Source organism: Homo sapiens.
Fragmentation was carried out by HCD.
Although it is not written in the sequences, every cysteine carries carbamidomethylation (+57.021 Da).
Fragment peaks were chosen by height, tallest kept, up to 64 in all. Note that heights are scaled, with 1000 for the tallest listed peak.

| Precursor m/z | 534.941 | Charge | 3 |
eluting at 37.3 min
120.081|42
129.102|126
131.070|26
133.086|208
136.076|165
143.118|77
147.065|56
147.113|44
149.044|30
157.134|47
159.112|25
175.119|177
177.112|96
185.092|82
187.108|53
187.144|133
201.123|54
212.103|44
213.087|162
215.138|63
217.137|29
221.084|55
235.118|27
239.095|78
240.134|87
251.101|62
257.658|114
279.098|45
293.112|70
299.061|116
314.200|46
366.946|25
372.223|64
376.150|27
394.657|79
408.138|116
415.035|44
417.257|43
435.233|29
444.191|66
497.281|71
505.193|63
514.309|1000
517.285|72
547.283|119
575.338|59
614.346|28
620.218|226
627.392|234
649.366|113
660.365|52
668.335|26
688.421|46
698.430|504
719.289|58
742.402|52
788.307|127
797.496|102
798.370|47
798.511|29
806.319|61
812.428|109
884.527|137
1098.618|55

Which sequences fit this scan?
PDYEDVSVALPNKR, almost certain, 99%

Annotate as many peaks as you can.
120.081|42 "unknown"
129.102|126 "unknown"
131.070|26 "unknown"
133.086|208 "unknown"
136.076|165 "immonium Y"
143.118|77 "unknown"
147.065|56 "unknown"
147.113|44 "unknown"
149.044|30 "unknown"
157.134|47 "unknown"
159.112|25 "int VS-CO"
175.119|177 "y1+"
177.112|96 "unknown"
185.092|82 "a2+"
187.108|53 "int VS"
187.144|133 "unknown"
201.123|54 "unknown"
212.103|44 "int PN"
213.087|162 "b2+"
215.138|63 "unknown"
217.137|29 "unknown"
221.084|55 "unknown"
235.118|27 "unknown"
239.095|78 "unknown"
240.134|87 "unknown"
251.101|62 "int DY-CO"
257.658|114 "y4++"
279.098|45 "int DY"
293.112|70 "int YE"
299.061|116 "unknown"
314.200|46 "y5++"
366.946|25 "unknown"
372.223|64 "unknown"
376.150|27 "b3+"
394.657|79 "unknown"
408.138|116 "int DYE"
415.035|44 "unknown"
417.257|43 "y3+"
435.233|29 "unknown"
444.191|66 "unknown"
497.281|71 "y4-NH3+"
505.193|63 "b4+"
514.309|1000 "y4+"
517.285|72 "unknown"
547.283|119 "unknown"
575.338|59 "unknown"
614.346|28 "unknown"
620.218|226 "b5+"
627.392|234 "y5+"
649.366|113 "unknown"
660.365|52 "unknown"
668.335|26 "unknown"
688.421|46 "unknown"
698.430|504 "y6+"
719.289|58 "b6+"
742.402|52 "unknown"
788.307|127 "b7-H2O+"
797.496|102 "y7+"
798.370|47 "unknown"
798.511|29 "unknown"
806.319|61 "b7+"
812.428|109 "unknown"
884.527|137 "y8+"
1098.618|55 "y10+"

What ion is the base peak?
The ion at m/z 514.309 is y4+, corresponding to the last 4 residues (PNKR), charge 1+.

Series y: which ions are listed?
y1, y3, y4, y5, y6, y7, y8 and y10.

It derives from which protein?
YEATS domain-containing protein 2 (YEATS2, Q9ULM3), residues 13 to 26.